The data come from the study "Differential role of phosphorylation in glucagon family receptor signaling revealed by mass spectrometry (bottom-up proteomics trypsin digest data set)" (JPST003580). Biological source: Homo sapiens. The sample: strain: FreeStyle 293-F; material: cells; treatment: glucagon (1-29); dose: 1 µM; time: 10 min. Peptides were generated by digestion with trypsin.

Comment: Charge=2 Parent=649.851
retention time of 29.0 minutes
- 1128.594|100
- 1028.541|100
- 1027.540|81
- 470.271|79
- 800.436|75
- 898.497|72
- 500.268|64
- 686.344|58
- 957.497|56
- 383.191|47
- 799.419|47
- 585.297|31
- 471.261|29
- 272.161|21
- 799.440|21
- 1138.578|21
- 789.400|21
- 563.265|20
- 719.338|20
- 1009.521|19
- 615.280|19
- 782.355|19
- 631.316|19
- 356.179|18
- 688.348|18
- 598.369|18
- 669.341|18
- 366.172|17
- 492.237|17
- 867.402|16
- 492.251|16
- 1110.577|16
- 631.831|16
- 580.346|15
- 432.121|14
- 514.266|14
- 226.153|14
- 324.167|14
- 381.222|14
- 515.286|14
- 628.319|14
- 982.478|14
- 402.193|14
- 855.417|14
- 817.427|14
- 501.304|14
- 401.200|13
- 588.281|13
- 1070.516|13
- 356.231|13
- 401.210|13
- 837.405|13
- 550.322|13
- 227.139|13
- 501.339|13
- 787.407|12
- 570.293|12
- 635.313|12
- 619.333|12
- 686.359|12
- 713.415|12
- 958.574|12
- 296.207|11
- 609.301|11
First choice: [Carbamidomethyl]-LTEVLTDSHVK - 0.80
Precursor neutral mass: 1297.687 Da
Assigned peaks: 1128.594 [y10], 1028.541 [y9 iso1], 1027.540 [y9], 470.271 [y4], 898.497 [y8], 500.268 [b4], 686.344 [y6], 383.191 [b3-H2O], 585.297 [y5], 272.161 [b2], 799.440 [y7], 1009.521 [y9-H2O], 1110.577 [y10-H2O], 514.266 [y9 2+], 324.167 [SHV internal], 401.200 [b3]